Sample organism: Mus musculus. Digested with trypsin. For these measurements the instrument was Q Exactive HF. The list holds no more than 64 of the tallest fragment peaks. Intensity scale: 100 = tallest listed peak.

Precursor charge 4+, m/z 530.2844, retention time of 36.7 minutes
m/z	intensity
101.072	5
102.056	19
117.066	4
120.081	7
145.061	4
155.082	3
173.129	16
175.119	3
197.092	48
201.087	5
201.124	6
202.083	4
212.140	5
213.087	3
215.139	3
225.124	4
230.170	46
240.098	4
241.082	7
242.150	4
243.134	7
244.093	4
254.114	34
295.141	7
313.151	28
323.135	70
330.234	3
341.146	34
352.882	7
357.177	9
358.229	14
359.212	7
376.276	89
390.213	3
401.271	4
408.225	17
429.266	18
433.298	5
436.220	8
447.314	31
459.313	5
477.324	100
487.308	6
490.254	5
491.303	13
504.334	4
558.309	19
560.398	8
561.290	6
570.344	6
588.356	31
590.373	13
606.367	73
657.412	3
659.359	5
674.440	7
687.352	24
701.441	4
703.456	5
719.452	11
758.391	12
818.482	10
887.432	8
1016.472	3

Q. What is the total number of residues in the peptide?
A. Number of residues: 15.

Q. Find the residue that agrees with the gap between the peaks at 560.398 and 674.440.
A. The match is asparagine (N): gap 114.042, residue mass 114.043.

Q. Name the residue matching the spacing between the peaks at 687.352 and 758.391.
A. It works out to 71.039, which fits alanine (A) (residue mass 71.037).

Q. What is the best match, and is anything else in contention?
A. (+229.16)-QAEEAEEQSNVNLAK(+229.16)
Conf.: confident
Also possible: none in contention

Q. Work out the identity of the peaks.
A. y1 (376.276); tag ion (230.170); y2 (447.314); b4 (687.352); imm(E) (102.056); b3 (558.309); b2 (429.266); b1 (358.229); b5 (758.391); b6 (887.432); y3 (560.398); y4 (674.440); a4 (659.359); imm(Q) (101.072); a2 (401.271); a1 (330.234); b7 (1016.472); y4-NH3 (657.412)

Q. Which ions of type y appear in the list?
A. y1, y2, y3 and y4.

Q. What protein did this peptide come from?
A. Myosin-4 (Myh4, Q5SX39), residues 1885 to 1899 (other genes whose proteins hold it: 1).

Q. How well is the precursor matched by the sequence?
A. Calculated m/z 530.2824 implies an error of +3.7 ppm.

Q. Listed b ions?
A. b1, b2, b3, b4, b5, b6 and b7.